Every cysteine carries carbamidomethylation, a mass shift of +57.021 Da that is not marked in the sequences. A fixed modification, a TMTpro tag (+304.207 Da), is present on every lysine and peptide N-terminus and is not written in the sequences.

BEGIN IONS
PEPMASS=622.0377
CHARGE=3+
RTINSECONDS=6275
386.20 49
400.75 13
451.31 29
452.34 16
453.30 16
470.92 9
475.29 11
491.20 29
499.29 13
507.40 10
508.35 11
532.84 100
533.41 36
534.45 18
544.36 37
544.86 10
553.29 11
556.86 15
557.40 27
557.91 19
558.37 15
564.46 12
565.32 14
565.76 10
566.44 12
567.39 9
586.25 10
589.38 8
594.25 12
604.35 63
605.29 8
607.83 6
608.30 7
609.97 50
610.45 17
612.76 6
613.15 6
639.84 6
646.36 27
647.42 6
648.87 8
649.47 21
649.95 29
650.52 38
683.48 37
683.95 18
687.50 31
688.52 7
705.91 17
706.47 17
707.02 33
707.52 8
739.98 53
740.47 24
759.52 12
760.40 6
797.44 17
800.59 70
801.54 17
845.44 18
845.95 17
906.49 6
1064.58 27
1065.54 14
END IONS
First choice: LGLVIPGLFTM(+15.99)QVR (prob. 0.90)
PTMs: oxidation on M11 | Error: -3.4 ppm | Matched intensity: 29% | Bonds covered: 5 of 13 | Measured neutral mass: 1863.091 Da | Residues the ladder does not order: L1-V4, P6-L8, T10-V13
Identified fragments: {"475.29": "b2 or y8-H2O++", "532.84": "y9++", "589.38": "y10++", "607.83": "b9++", "649.47": "b10-H2O++", "650.52": "y5", "687.50": "b4", "688.52": "b4 iso1", "797.44": "y6", "800.59": "b5", "801.54": "b5 iso1", "845.44": "b13++", "1064.58": "y9", "1065.54": "y9 iso1"}

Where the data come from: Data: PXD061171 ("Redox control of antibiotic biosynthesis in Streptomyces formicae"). This sample is of Streptomyces formicae origin. Recorded for this sample: material: whole-cell biomass; medium: SFM agar; time: 5 days growth. Digestion: trypsin. The spectra come from Orbitrap Eclipse, and fragmentation was by CID. Low-resolution MS/MS; allow 0.5 m/z on fragment masses.